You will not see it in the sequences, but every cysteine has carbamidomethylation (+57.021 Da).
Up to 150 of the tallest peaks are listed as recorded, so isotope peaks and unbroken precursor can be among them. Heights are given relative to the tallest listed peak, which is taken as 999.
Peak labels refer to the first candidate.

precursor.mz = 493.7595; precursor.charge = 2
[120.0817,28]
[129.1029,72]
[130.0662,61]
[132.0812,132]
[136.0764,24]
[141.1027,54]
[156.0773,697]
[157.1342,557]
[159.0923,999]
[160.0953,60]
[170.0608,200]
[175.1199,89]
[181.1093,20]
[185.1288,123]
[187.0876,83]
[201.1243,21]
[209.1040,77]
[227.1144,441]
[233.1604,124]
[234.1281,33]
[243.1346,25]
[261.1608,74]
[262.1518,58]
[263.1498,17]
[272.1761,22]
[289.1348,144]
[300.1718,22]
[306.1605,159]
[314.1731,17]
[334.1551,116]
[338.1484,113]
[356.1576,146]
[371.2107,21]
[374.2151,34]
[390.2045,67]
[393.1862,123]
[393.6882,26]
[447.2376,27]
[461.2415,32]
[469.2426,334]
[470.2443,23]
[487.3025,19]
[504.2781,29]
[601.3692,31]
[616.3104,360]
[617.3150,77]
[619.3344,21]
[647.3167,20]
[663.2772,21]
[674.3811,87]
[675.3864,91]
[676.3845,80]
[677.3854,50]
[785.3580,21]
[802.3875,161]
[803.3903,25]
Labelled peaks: {"156.0773": "y1 +H", "227.1144": "y2 +A", "356.1576": "y3 +E", "469.2426": "y4 +L", "616.3104": "y5 +F", "802.3875": "y6 +W", "185.1288": "b2 +AL", "371.2107": "b3 +W", "209.1040": "y2-H2O", "338.1484": "y3-H2O", "157.1342": "a2", "243.1346": "int(LE)", "261.1608": "int(FL)", "272.1761": "int(LW-CO)", "300.1718": "int(LW)", "306.1605": "int(WF-CO)", "314.1731": "int(LEA)", "334.1551": "int(WF)", "390.2045": "int(FLE)", "447.2376": "int(LWF)", "461.2415": "int(FLEA)", "120.0817": "imm. F", "159.0923": "imm. W", "160.0953": "imm. W iso1", "470.2443": "y4 iso1", "617.3150": "y5 iso1", "803.3903": "y6 iso1"}
Matches:
- ALWFLEAH (confidence 99%)
Modifications: none
Formula: C49H67N11O11
Calculated mass: 985.5022 Da
Mass error: +2.3 ppm
Matched intensity: 73%
Bond coverage: 6 of 7
Protein match: Dps family protein (BruAb1_2123, Q57AB5)
Location: 153-160
Organism: Brucella abortus
Stretches of unproven order: A1-L2

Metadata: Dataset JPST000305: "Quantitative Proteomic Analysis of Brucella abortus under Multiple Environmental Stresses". The sample comes from Brucella abortus. Sample conditions: strain: 104-M; material: cells. The protein sample was treated with trypsin for digestion. Measurements were performed with Q Exactive as the instrument.